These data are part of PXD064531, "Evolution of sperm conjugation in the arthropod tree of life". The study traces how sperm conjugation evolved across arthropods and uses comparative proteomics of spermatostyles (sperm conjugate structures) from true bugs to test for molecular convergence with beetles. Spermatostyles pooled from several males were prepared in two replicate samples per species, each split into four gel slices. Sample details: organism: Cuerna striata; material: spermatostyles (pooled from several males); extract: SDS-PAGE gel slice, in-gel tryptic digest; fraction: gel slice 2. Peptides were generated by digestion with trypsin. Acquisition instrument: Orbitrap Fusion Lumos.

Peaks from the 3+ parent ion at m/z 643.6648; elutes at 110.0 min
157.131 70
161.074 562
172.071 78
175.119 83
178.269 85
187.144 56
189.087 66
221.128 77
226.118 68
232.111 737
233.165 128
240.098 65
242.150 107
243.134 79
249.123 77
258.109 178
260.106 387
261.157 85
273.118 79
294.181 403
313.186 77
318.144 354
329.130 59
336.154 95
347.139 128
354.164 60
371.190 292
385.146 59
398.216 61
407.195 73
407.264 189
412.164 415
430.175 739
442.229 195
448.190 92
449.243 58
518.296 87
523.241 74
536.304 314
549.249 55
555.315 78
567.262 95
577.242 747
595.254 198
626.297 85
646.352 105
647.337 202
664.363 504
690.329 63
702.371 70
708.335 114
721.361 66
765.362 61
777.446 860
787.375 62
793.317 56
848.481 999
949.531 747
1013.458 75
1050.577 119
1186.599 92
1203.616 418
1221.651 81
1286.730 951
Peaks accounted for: 294.181: y2 +FK | 407.264: y3 +L | 536.304: y4 +E | 664.363: y5 +Q | 777.446: y6 +I | 848.481: y7 +A | 949.531: y8 +T | 1050.577: y9 +T | 1221.651: y11 +GN | 260.106: b2 +(+57.02)-MA | 347.139: b3 +S | 448.190: b4 +T | 595.254: b5 +F | 708.335: b6 +I | 765.362: b7 +G | 518.296: y4-H2O | 646.352: y5-H2O | 647.337: y5-NH3 | 1203.616: y11-H2O | 329.130: b3-H2O | 430.175: b4-H2O | 577.242: b5-H2O | 690.329: b6-H2O | 161.074: a1 | 232.111: a2 | 567.262: a5 | 172.071: int GN | 189.087: int ST | 221.128: int TF-CO | 233.165: int FI-CO | 240.098: int QE-H2O | 242.150: int IQ | 243.134: int EL | 249.123: int TF | 258.109: int QE | 261.157: int FI | 273.118: int GNT | 313.186: int AIQ | 318.144: int STF-H2O | 336.154: int STF | 371.190: int IQE | 442.229: int AIQE
Best candidate: (+57.02)-MASTFIGNTTAIQELFK (likely, 70%) / another sequence or form (unlikely, 30%)